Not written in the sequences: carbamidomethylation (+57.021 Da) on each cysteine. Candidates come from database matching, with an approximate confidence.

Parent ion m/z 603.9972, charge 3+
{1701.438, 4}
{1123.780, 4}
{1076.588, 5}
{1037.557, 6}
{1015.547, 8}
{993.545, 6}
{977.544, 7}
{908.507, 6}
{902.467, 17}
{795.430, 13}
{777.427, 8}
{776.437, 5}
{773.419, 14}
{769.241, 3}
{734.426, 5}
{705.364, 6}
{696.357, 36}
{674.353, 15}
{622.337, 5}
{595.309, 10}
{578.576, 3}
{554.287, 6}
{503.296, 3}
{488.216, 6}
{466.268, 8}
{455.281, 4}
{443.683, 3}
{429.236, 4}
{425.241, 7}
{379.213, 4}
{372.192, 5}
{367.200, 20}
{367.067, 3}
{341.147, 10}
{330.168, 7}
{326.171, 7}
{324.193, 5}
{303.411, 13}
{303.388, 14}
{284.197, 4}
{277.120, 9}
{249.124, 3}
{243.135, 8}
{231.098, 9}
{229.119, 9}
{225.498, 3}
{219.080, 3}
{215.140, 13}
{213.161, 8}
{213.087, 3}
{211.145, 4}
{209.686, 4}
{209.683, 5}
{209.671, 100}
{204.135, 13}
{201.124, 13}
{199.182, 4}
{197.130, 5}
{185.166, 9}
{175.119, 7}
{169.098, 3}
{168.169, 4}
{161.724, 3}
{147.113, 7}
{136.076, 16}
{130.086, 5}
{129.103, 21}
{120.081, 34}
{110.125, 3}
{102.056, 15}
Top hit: GYKPDLVELVTEVYGK
Conf.: 99%
Alternative assignments: none
Mods: none; Formula: C84H132N18O26; Error: +7.6 ppm; Intensity explained: 40%; Bonds covered: 10 of 15; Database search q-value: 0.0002; Precursor neutral mass: 1808.970 Da; Order not fixed by the main ion series: G1-L6
Peak annotations: 147.11 = y1, 204.14 = y2, 367.20 = y3, 466.27 = y4, 595.31 = y5, 696.36 = y6, 795.43 = y7, 908.51 = y8, 1037.56 = y9, 674.35 = b6, 773.42 = b7, 902.47 = b8, 1015.55 = b9, 129.10 = y1-H2O, 130.09 = y1-NH3, 777.43 = y7-H2O, 326.17 = int PDL, 330.17 = int VTE, 425.24 = int PDLV, 429.24 = int VTEV, 554.29 = int PDLVE, 102.06 = immonium E, 136.08 = immonium Y

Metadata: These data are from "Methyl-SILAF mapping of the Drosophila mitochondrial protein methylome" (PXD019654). The sample analysed here came from Drosophila melanogaster. The protein sample was treated with trypsin for digestion. The technique used to fragment the peptides was HCD.